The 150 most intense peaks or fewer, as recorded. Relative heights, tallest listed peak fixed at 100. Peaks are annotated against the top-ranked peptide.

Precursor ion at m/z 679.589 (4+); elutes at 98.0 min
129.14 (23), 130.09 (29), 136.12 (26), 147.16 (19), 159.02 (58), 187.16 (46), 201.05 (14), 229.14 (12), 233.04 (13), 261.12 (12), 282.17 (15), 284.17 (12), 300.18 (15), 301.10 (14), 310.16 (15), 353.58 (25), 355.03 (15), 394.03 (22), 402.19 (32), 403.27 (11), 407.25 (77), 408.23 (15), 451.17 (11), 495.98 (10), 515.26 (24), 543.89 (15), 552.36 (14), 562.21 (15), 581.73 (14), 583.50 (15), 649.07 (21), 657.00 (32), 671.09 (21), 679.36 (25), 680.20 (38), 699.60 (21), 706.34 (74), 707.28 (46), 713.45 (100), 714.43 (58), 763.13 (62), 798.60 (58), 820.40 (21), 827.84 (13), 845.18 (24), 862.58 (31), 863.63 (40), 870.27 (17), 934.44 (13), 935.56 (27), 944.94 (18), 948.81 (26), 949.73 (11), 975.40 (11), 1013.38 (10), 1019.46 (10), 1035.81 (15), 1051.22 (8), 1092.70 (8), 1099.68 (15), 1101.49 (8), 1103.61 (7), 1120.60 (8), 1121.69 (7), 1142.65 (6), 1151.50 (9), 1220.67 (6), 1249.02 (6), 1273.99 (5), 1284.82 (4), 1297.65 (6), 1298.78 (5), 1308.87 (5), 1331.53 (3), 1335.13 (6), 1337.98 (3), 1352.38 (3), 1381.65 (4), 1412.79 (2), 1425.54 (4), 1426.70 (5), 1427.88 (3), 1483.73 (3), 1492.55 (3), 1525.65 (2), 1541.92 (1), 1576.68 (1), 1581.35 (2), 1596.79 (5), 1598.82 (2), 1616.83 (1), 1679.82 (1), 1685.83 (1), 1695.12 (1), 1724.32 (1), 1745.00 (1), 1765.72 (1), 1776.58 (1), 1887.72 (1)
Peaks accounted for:
y1 +K: 147.16
y2 +Y: 310.16
y3 +P: 407.25
y6 +PSD: 706.34
y6^2: 353.58
y7 +N: 820.40
y8 +N: 934.44
y9 +W: 1120.60
b3 +IGL: 284.17
b9: 1019.46
b11 +MF: 1297.65
b12 +Q: 1425.54
b12^2: 713.45
b13^2 +V: 763.13
b14^2 +A: 798.60
b16^2 +WN: 948.81
y1-H2O: 129.14
y1-NH3: 130.09
y9-NH3: 1103.61
Y immonium: 136.12
W immonium: 159.02
y3+i: 408.23
y9+i: 1121.69
b11+i: 1298.78
Sequence: IGLAEELRHMFQVAWNNPSDPYK - 99%
Modified residues: none | Matched intensity: 42% | Backbone bonds with an ion: 12 of 22 | Taxon: Xenopus laevis | Order taken from the database: I1-L3, A4-H9, M10-F11, P18-D20

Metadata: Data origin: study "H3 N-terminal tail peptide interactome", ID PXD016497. Sample origin: Xenopus laevis. Sample details: material: egg extract; extract: biotinylated H3.3 N-terminal tail peptide pull-down, streptavidin beads. The digestion used trypsin. Instrument: Orbitrap Fusion; fragmentation: HCD. Fragments were measured at unit resolution, so match them within 0.5 m/z.